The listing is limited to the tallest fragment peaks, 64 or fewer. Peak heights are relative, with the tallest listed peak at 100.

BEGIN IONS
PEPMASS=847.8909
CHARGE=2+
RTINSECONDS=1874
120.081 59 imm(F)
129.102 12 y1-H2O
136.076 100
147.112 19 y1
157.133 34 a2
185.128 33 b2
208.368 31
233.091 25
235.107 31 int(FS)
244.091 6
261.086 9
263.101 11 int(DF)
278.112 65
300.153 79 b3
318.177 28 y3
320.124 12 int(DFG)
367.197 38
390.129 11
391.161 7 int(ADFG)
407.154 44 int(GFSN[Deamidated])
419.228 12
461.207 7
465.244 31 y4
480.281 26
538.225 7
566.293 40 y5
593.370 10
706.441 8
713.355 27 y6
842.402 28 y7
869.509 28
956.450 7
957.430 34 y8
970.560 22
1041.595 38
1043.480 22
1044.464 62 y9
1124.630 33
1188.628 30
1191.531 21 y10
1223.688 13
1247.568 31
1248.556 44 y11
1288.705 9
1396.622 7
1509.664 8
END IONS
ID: IADFGFSN[Deamidated]EFTFGNK, 0.98
Modified residues: deamidation on N8
Chemical formula: C79H107N17O25
Calculated mass: 1693.7624 Da
Precursor mass error: +2.9 ppm
Explained intensity: 52%
Cleavages seen: 12 of 14
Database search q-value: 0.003
Protein's organism: Homo sapiens
Neutral mass: 1693.767 Da

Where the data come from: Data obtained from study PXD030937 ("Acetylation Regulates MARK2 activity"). Organism: Homo sapiens. Sample conditions: strain: 293A; material: immunopurified MARK2 gel band from transfected cells; genotype: MARK2-K82R (kinase inactive) overexpression. Enzyme: trypsin. Peptides were fragmented with HCD and the spectra were recorded on Q Exactive HF.